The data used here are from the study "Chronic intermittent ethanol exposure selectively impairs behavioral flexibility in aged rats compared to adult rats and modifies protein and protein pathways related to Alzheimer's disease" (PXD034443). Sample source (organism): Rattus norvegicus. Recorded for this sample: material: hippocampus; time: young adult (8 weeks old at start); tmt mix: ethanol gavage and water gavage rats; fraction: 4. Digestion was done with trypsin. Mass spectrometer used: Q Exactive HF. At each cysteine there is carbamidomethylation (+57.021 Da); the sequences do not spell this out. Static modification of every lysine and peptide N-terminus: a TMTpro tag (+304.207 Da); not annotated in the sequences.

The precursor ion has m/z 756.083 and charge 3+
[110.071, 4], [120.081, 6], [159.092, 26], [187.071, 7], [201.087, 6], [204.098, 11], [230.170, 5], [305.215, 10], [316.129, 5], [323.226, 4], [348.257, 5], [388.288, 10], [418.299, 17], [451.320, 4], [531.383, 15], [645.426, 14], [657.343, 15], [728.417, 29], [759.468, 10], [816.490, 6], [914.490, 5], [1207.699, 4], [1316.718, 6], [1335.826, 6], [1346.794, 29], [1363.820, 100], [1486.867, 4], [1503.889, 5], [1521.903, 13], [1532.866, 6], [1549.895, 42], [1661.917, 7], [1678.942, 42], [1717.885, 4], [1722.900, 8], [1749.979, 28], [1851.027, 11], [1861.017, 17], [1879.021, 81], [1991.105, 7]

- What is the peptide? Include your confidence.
  LLNNGDKWEAEIAAN (0.99)

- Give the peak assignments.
  imm(W) = 159.092 | y2-NH3+ = 187.071 | int EA = 201.087 | y2+ = 204.098 | whole tag = 305.215 | int WE = 316.129 | b1+ = 418.299 | b2+ = 531.383 | b3+ = 645.426 | b4+ = 759.468 | b5+ = 816.490 | b6-NH3+ = 914.490 | a7+ = 1335.826 | b7-NH3+ = 1346.794 | b7+ = 1363.820 | a8+ = 1521.903 | b8-NH3+ = 1532.866 | b8+ = 1549.895 | b9-NH3+ = 1661.917 | b9+ = 1678.942 | b10+ = 1749.979 | a11+ = 1851.027 | b11-H2O+ = 1861.017 | b11+ = 1879.021

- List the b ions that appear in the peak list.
  b1, b2, b3, b4, b5, b7, b8, b9, b10 and b11.

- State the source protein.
  NADH dehydrogenase [ubiquinone] iron-sulfur protein 8, mitochondrial (Ndufs8, A0A8I6AL00), residues 217 to 231 (other genes whose proteins hold it: 1).

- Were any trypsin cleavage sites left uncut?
  Number missed: 1, directly after K7.

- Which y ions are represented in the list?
  y2.